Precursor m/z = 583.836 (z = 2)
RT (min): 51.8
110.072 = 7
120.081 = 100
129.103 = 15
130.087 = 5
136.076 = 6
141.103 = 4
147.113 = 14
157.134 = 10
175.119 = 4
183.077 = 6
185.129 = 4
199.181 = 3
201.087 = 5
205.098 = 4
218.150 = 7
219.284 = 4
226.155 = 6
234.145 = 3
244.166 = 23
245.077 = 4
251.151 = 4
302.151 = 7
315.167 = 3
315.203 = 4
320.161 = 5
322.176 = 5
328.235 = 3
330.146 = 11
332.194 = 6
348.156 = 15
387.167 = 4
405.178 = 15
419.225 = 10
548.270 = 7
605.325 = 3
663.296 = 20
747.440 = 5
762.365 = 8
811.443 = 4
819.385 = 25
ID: K[GG]LFIGM[Oxidation]ISK (90%)
PTMs: a diglycine remnant of ubiquitin on K1 and oxidation on M6 | Protein: CUGBP Elav-like family member 1 (CELF1, Q92879) | Position in protein: 109-117 | Taxon: Homo sapiens | Measured neutral mass: 1165.657 Da
Fragment matches: y1 (147.113) | y2 (234.145) | y7 (811.443) | y1-H2O (129.103) | y1-NH3 (130.087) | y7-CH4SO (747.440) | a2 (328.235) | int. M[Oxidation]IS-H2O (330.146) | int. M[Oxidation]IS (348.156) | int. GM[Oxidation]IS (405.178) | immonium F (120.081)

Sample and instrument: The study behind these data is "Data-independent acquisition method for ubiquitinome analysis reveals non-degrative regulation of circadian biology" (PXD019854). Origin (species): Homo sapiens. Sample conditions: strain: U2OS; material: cells; treatment: MG132 (proteasome inhibitor); dose: 10 µM; time: 4 h; medium: DMEM with 10% fetal bovine serum; extract: diGly (K-ε-GG) antibody enrichment; fraction: pool P2. The protease here was trypsin. Fragmentation was carried out by HCD, with Q Exactive as the instrument.